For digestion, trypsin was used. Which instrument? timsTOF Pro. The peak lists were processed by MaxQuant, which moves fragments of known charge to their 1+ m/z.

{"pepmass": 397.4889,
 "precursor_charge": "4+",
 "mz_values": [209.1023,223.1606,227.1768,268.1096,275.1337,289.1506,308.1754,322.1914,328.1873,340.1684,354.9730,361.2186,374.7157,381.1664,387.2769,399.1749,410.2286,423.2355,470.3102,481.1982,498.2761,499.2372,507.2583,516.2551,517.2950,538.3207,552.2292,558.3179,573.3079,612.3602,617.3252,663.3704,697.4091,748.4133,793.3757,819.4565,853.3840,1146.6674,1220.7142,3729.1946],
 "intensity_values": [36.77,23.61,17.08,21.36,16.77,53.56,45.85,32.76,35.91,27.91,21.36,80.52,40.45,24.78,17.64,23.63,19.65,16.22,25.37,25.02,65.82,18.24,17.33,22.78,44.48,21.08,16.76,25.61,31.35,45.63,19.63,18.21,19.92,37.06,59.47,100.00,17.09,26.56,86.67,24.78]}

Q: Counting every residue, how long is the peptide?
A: The peptide is 14 residues long.

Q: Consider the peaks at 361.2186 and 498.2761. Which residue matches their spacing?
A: Gap: 137.0575 | Match: histidine (H) | Residue mass: 137.0589

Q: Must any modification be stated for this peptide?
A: None to report.

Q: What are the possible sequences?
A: LVDLLTLAHLHVSR - 99%

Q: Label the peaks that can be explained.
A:
b3 328.19
y3 361.22
y6++ 374.72
y7++ 410.23
int(TLAH) 423.24
y4 498.28
y9++ 517.30
y6 748.41
y7 819.46
y10 1146.67

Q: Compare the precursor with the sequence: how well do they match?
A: From the calculated m/z, 397.4899, an error of -2.5 ppm follows.

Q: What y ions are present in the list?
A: y3, y4, y6, y7, y9 and y10.

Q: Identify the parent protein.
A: DnaJ heat shock protein family (Hsp40) member C13 (Dnajc13, D4AFX7), residues 944 to 957.

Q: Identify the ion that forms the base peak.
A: The signal at m/z 819.4565 is annotated y7: the last 7 residues (AHLHVSR), charge 1+.